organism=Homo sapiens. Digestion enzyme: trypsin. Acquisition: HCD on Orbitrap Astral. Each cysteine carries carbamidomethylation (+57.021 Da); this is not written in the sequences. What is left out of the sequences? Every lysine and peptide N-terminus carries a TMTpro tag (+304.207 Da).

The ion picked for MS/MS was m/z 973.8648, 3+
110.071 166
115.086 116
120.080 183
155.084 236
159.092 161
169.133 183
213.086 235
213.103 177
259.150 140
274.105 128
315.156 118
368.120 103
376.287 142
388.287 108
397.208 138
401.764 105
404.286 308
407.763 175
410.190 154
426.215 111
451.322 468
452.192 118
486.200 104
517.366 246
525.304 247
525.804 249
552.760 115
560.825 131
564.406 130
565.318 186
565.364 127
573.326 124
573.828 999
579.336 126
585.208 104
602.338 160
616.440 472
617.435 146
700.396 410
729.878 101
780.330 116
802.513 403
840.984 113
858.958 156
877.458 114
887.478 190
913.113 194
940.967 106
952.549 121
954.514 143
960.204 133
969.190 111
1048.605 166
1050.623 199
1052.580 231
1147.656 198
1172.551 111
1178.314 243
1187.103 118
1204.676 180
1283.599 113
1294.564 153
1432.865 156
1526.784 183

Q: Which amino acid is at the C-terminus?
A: It is lysine (K).

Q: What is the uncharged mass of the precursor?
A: Computed: 2918.573 Da. Method: (m/z − 1.00728) × 3.

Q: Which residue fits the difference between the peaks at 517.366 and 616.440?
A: Taking the difference yields 99.074, in agreement with valine (V), residue mass 99.068.

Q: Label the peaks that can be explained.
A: 451.322 y1+; 564.406 y2+; 952.549 y5+; 525.304 y6++; 573.828 y7++; 602.338 y8++; 700.396 y10++; 404.286 b1+; 517.366 b2+; 616.440 b3+; 802.513 b4+; 565.318 y7-NH3++; 376.287 a1+; 274.105 internal TDG; 486.200 internal PMQE; 159.092 imm(W); 525.804 y6++ M+1

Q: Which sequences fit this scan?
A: VLVWVTDGGSSDPVGPPMQELK, 0.99

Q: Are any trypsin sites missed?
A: Zero.